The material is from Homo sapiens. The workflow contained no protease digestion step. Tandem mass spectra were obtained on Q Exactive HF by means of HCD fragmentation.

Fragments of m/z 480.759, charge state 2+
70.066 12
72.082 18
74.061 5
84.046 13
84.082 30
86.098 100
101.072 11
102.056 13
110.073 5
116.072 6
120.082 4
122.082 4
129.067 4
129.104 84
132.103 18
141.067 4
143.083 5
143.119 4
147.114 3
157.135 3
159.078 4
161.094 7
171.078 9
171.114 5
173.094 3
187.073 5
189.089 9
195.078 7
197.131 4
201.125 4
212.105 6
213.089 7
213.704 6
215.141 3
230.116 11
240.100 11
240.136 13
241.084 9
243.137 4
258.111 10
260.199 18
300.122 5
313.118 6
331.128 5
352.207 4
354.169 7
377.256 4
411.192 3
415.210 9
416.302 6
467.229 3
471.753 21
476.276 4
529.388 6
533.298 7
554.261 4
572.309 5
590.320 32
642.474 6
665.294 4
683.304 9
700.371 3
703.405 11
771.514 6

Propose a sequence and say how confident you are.
QELGGSEKL
Estimated confidence: 99%
Alternatives: none

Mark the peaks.
imm. E-H2O at 84.046, imm. K-NH3 at 84.082, imm. L/I at 86.098, a1 at 101.072, imm. E at 102.056, y1 at 132.103, internal LG-CO at 143.119, internal LG at 171.114, internal EL-CO at 215.141, a2 at 230.116, b2-H2O at 240.100, b2-NH3 at 241.084, internal EL at 243.137, b2 at 258.111, y2 at 260.199, internal GGSE at 331.128, y7++ at 352.207, b3-NH3 at 354.169, b4-NH3 at 411.192, b8++ at 415.210, b5-H2O at 467.229, precursor-H2O++ at 471.753, y4 at 476.276, y5 at 533.298, b6-H2O at 554.261, y6-H2O at 572.309, y6 at 590.320, b7-H2O at 683.304, y7 at 703.405